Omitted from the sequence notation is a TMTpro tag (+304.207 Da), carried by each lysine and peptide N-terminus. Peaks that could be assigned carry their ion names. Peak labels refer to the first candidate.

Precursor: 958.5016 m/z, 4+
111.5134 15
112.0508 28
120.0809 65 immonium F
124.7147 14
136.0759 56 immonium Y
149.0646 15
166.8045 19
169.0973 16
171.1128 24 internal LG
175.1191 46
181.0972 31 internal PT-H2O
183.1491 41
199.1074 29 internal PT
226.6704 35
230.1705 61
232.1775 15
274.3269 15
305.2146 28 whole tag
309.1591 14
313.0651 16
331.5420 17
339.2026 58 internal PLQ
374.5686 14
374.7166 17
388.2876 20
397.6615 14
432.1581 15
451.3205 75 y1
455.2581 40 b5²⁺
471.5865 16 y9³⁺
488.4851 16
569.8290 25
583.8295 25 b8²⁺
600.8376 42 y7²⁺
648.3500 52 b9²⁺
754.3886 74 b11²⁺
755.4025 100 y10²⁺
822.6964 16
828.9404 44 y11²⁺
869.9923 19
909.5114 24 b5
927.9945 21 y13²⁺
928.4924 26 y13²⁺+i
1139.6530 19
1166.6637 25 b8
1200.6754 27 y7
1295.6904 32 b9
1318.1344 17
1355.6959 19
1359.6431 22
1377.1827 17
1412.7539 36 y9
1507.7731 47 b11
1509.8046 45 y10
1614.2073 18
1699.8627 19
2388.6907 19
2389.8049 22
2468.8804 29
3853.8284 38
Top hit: RYLGDASVEPDPLQMPTFPPDYGFPERK
Match probability: 90%
Modifications: only the fixed ones
Monoisotopic mass: 3829.9635 Da
Precursor error: +3.6 ppm
Intensity explained: 58%
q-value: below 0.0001
From protein: NADH dehydrogenase [ubiquinone] 1 beta subcomplex subunit 7 (NDUFB7, P17568)
Location: 8-35
Residues the ladder does not order: R1-D5, A6-V8, P10-D11, P12-M15, P16-T17, P20-D21, Y22-R27

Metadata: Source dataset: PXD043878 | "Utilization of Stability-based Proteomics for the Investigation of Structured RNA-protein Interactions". Sample origin: Homo sapiens. Conditions of this sample: strain: LNCaP; material: nuclear lysate. Protein digestion was performed with trypsin. These are HCD spectra acquired on Orbitrap Exploris 480.